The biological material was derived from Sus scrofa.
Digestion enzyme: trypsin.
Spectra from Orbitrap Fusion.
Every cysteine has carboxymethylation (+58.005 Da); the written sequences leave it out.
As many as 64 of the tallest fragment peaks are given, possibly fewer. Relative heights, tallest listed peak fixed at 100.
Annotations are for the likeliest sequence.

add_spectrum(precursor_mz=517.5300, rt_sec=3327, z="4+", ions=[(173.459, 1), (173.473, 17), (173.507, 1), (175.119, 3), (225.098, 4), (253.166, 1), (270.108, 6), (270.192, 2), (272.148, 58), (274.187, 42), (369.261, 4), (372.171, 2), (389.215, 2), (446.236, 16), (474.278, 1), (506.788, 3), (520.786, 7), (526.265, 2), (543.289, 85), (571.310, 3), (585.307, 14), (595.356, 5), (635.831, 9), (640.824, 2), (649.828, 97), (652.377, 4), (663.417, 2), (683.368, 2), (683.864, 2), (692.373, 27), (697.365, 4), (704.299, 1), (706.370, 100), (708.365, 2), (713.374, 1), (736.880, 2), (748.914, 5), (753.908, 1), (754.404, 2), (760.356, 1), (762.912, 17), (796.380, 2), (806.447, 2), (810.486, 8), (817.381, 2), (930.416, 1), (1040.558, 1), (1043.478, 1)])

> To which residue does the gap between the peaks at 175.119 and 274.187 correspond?
For a gap of 99.068, the match is valine (V), with residue mass 99.068.

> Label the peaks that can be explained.
- 175.119: y1
- 274.187: y2
- 389.215: y3
- 446.236: y4
- 543.289: y5
- 272.148: y5^2
- 708.365: y13^2
- 736.880: y14^2
- 270.192: b2
- 369.261: b3
- 595.356: b5
- 652.377: b6
- 806.447: b8
- 1040.558: b10
- 520.786: b10^2
- 585.307: b11^2
- 649.828: b12^2
- 706.370: b13^2
- 762.912: b14^2
- 526.265: y5-NH3
- 253.166: b2-NH3
- 640.824: b12-H2O^2
- 697.365: b13-H2O^2
- 753.908: b14-H2O^2
- 754.404: b14-NH3^2
- 270.108: int(PGD)

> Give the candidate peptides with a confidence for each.
LRVPEGPGPHEELLPGDVR
P(correct): 99%
Other possibilities: none found

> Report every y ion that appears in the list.
y1, y2, y3, y4, y5, y13 and y14.

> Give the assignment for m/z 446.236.
m/z 446.236 is identified as y4, representing the last 4 residues (GDVR), charge 1+.

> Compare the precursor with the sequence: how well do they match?
Taking 517.5300 as the calculated m/z, the error equals 0.0 ppm.

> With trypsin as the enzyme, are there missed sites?
missed=1; after R2.